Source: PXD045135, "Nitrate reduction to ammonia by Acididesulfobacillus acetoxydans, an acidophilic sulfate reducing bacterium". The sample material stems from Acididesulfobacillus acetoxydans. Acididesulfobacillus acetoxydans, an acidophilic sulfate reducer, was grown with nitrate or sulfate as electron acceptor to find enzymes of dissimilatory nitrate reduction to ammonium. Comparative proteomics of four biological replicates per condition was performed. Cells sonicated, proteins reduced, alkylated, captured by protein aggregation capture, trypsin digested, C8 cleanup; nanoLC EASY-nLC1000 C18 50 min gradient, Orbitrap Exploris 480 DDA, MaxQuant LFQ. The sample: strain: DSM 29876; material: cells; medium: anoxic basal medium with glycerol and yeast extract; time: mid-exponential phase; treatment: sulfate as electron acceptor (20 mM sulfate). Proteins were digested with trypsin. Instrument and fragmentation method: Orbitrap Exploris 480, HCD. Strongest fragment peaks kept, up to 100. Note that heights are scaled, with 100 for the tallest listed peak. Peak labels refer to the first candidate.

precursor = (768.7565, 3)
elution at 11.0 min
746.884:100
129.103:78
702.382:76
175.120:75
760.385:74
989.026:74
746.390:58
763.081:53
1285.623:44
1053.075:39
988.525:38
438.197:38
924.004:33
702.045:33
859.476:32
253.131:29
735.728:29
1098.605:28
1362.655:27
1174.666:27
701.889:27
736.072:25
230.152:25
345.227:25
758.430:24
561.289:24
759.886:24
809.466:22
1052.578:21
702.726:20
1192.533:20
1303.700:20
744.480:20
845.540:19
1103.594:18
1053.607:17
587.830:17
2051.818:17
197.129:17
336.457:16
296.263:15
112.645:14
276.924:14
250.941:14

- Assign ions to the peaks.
  175.120,y1
744.480,y6
845.540,y7
1174.666,y11
587.830,y11²⁺
1303.700,y12
701.889,y13²⁺
758.430,y14²⁺
859.476,y16²⁺
924.004,y17²⁺
988.525,y18²⁺
1052.578,y19²⁺
763.081,parent-NH3³⁺
989.026,y18²⁺ 13C
1053.075,y19²⁺ 13C

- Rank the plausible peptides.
  VTKEETTIVEGSGQTAEIKKR [99%]

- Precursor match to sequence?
  Calc. m/z 768.7517, error +6.3 ppm.

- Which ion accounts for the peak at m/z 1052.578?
  m/z 1052.578 represents y19²⁺, namely the last 19 residues (KEETTIVEGSGQTAEIKKR), charge 2+.

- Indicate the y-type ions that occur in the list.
  y1, y6, y7, y11, y12, y13, y14, y16, y17, y18 and y19.

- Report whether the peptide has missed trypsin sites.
  missed=3; after K3, K19 and K20.